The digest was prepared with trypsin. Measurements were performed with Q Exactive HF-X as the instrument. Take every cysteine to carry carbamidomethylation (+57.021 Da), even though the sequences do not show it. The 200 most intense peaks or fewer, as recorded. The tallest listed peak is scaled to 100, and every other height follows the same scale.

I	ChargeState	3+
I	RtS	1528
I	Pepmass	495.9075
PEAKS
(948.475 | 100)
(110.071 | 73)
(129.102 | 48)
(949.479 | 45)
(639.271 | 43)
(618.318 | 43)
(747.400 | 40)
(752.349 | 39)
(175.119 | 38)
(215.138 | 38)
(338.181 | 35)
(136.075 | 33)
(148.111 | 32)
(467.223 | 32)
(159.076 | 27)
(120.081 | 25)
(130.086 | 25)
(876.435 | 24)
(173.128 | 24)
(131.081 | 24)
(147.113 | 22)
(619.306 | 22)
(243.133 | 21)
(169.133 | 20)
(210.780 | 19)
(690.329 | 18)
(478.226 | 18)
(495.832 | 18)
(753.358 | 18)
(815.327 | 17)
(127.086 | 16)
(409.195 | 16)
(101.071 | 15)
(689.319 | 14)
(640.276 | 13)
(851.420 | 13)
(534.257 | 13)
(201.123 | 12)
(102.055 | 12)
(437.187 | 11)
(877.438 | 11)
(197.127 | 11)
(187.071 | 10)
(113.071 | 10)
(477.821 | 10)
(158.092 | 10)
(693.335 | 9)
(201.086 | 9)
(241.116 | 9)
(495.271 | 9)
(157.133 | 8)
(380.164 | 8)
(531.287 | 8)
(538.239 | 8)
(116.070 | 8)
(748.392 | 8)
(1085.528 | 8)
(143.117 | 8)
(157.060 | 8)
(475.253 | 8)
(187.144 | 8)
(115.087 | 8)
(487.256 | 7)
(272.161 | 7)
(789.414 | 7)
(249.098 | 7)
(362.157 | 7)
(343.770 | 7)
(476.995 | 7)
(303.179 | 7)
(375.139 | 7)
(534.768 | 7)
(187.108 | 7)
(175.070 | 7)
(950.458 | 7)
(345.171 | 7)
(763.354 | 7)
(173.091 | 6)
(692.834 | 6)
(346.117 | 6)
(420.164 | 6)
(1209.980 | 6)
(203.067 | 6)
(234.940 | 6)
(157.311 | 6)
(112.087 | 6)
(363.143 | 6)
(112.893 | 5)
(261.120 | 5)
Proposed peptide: TGNQHPVLGDEYR (confidence 99%)
Calculated mass: 1484.7008 Da
Matched intensity: 42%
Bond coverage: 10 of 12
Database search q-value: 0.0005
Measured neutral mass: 1484.701 Da
Residues whose order the peaks leave open: N3-Q4, G9-D10
Peak assignments:
y1 +R	175.119
y2 +Y	338.181
y3 +E	467.223
y5 +GD	639.271
y6 +L	752.349
y7 +V	851.420
y8 +P	948.475
y9 +H	1085.528
y12^2+ +GNQ	692.834
b2 +TG	159.076
b5 +NQH	538.239
y1-NH3	158.092
a2	131.081
int NQH	380.164
int GNQH	437.187
Imm-Q	101.071
Imm-E	102.055
Imm-H	110.071
Imm-R-NH3	112.087
Imm-Y	136.075
y5 isotope	640.276
y12^2+ isotope	693.335
y6 isotope	753.358
y8 isotope	949.479